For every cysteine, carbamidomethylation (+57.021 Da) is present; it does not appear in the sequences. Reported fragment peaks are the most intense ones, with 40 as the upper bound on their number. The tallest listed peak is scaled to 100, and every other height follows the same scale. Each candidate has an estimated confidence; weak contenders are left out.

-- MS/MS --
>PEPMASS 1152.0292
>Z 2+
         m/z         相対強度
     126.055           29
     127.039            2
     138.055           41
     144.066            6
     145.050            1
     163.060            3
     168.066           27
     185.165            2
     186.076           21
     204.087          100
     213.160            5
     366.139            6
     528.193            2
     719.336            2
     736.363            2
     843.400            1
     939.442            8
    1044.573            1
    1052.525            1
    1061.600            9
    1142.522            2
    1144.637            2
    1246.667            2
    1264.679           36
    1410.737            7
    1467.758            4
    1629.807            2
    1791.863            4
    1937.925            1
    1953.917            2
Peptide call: VIIPN[Glycan:HexNAc3Hex3Fuc1]NTYK
Reliability: 90%
Molecular formula: C97H159N15O48
Cleavages seen: 2 of 8
Neutral mass: 2302.044 Da
Explained peaks: 736.363 y6; 213.160 b2 +VI; 719.336 y6-17; 185.165 a2; 138.055 HexNAc fragment; 144.066 HexNAc fragment; 168.066 HexNAc-2H2O; 186.076 HexNAc-H2O; 204.087 HexNAc; 366.139 HexHexNAc; 528.193 Hex2HexNAc; 1061.600 Y0; 1264.679 Y1; 1410.737 Y1+Fuc; 1467.758 Y2; 1629.807 Y3; 1791.863 Y4; 1953.917 Y5

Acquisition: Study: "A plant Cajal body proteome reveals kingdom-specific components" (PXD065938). The sample is from Nicotiana benthamiana. Conditions of this sample: material: leaf; extract: streptavidin-enriched biotinylated proteins; treatment: biotin labelling; method: Q Exactive HF, top7; pooled peak list. Protease for the digest: trypsin. Peaks come from MaxQuant's processed lists, in which most multiply charged fragments are given as 1+.